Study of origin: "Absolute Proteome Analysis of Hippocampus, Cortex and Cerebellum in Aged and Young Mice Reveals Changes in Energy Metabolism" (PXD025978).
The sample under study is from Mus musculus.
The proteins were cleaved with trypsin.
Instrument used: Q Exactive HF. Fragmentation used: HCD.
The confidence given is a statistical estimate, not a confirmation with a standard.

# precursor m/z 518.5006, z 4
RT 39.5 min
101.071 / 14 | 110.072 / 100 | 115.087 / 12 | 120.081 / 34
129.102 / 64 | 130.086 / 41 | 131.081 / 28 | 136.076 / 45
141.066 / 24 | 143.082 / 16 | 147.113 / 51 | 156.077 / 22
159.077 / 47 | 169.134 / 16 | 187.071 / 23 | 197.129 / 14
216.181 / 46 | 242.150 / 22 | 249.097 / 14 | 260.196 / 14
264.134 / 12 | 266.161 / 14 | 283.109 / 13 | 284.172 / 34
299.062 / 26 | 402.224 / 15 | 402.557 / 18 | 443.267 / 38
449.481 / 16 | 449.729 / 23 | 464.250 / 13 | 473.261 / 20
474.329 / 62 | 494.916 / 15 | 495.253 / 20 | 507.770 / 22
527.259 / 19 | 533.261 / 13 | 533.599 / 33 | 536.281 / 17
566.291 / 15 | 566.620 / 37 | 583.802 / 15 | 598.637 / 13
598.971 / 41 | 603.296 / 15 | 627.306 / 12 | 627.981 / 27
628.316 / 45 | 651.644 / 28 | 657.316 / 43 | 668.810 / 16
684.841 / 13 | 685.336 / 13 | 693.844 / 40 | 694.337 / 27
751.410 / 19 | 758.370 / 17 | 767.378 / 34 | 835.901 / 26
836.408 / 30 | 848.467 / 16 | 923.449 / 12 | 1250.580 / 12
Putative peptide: TGNQHFGYLYGRYTEHK (0.99)
Modified residues: none
Formula: C94H131N27O27
Monoisotopic mass: 2069.9708 Da
Mass error: +1.2 ppm
Share of listed intensity explained: 45%
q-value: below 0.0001
Protein's organism: Mus musculus
Measured neutral mass: 2069.973 Da
Order taken from the database: N3-Q4, G7-Y8, Y10-E15
Ions assigned: {"101.071": "Q immonium", "110.072": "H immonium", "120.081": "F immonium", "129.102": "y1-H2O", "130.086": "y1-NH3", "131.081": "a2", "136.076": "Y immonium", "141.066": "b2-H2O", "147.113": "y1", "159.077": "b2", "266.161": "y2-H2O", "284.172": "y2", "527.259": "y8^2+", "583.802": "y9^2+", "657.316": "y16^3+", "684.841": "y11-H2O^2+", "685.336": "y11-NH3^2+", "693.844": "y11^2+", "758.370": "y12-H2O^2+", "767.378": "y12^2+", "835.901": "y13^2+", "836.408": "y13^2+ iso1"}